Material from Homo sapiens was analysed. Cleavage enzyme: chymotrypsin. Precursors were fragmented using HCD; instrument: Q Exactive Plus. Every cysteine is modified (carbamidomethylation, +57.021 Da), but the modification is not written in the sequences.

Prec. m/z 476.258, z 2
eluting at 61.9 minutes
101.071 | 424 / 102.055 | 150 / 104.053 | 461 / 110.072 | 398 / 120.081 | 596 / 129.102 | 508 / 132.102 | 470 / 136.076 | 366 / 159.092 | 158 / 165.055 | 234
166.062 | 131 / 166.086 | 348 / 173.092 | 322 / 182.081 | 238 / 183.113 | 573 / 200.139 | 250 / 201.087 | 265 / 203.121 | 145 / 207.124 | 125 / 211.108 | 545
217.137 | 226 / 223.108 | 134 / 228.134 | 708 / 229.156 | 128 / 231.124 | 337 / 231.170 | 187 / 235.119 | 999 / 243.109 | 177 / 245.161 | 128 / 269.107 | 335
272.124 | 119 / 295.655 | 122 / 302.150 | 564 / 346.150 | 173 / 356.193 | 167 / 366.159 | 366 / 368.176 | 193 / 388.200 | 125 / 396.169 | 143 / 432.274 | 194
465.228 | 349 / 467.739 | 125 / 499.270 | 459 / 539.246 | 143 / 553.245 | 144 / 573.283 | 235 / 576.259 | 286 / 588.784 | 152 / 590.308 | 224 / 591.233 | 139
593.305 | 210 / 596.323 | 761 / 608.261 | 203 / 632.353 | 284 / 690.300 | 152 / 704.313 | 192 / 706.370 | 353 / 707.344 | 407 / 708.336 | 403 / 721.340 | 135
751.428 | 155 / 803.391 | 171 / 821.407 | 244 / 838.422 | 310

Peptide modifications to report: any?
Negative.

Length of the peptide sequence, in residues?
Peptide length = 8 residues.

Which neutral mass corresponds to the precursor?
950.501 Da, i.e. (m/z − 1.00728) × 2.

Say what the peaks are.
132.10 y(1) +L
231.17 y(2) +V
499.27 y(4) +HM
596.32 y(5) +P
838.42 y(7) +NQ
228.13 b(2) +LN
356.19 b(3) +Q
590.31 b(5) +PH
295.66 b(5)^2+
721.34 b(6) +M
211.11 b(2)-NH3
573.28 b(5)-NH3
704.31 b(6)-NH3
803.39 b(7)-NH3
200.14 a(2)
467.74 parent-NH3^2+
366.16 int PHM
368.18 int HMV
465.23 int PHMV
101.07 imm(Q)
104.05 imm(M)
110.07 imm(H)

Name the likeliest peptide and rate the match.
  LNQPHMVL (prob. 0.99)

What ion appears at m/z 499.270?
Ion: y(4). m/z: 499.270. Corresponds to the last 4 residues (HMVL), charge 1+.

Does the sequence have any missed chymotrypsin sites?
It contains 1, located after L1.

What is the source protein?
Fatty acid synthase (FASN, P49327), residues 2099 to 2106.